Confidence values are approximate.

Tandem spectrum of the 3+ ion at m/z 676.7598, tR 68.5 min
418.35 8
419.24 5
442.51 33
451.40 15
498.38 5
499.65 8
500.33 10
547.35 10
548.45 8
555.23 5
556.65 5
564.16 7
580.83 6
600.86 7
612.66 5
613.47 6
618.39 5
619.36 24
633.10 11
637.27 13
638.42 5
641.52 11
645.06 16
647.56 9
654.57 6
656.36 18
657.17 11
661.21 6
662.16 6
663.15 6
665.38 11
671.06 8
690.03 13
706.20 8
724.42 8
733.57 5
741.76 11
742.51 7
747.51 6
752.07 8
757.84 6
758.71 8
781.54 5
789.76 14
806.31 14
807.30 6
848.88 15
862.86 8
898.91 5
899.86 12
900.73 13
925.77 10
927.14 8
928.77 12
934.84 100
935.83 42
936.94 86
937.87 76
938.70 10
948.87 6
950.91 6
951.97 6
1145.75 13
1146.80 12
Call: (tmtpro)-LEAEGLIDK(tmtpro)K(tmtpro) (confidence 0.99)
PTMs: a TMTpro tag on the N-terminus, a TMTpro tag on K9 and a TMTpro tag on K10
Chemical formula: C73[13C]21H161N15[15N]6O26
Calculated monoisotopic mass: 2027.2448 Da
Precursor error: +6.3 ppm
Bond coverage: 6 of 9
Protein match: Zinc finger protein 608 (ZNF608, Q9ULD9)
Residues: 700-709
Order not fixed by the main ion series: G5-D8
Interpreted peaks: {"b1": 418.35, "y2(2+)": 442.51, "y1": 451.40, "b2": 547.35, "b3": 618.39, "y6(2+)": 641.52, "prec-H2O(3+)": 671.06, "y7(2+)": 706.20, "y8(2+)": 741.76, "b4": 747.51, "b9(2+)": 789.76, "y9(2+)": 806.31, "b8": 1145.75, "b8 isotope": 1146.80}

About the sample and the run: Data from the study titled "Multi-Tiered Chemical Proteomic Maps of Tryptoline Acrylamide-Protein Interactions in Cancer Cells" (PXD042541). Organism: Homo sapiens. Conditions of this sample: strain: Ramos; material: cells. Digestion protease: trypsin. The technique used to fragment the peptides was CID. Fragment masses are of low resolution, good to about 0.5 m/z.